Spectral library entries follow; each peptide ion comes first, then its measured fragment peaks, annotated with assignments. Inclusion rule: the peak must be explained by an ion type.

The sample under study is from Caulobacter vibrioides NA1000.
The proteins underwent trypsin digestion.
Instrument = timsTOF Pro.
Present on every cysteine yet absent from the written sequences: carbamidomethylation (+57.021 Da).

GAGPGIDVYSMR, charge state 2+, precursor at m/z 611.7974
mz:265.124 int:0.05 b4-H2O, mz:286.139 int:0.05 int(GID), mz:289.133 int:0.06 y2-NH3, mz:383.193 int:0.06 int(PGID), mz:393.189 int:0.12 y3, mz:435.236 int:0.12 b6-H2O, mz:539.261 int:0.04 y10-NH3^2, mz:547.767 int:0.33 y10^2, mz:550.268 int:0.14 b7-H2O, mz:556.256 int:0.24 y4,
mz:583.285 int:0.08 y11^2, mz:602.790 int:0.18 precursor-H2O^2, mz:603.290 int:0.32 precursor-NH3^2, mz:655.325 int:0.35 y5, mz:770.347 int:1.00 y6, mz:883.436 int:0.15 y7, mz:940.452 int:0.50 y8, mz:1037.508 int:0.99 y9, mz:1094.529 int:0.75 y10
Probability correct: 0.99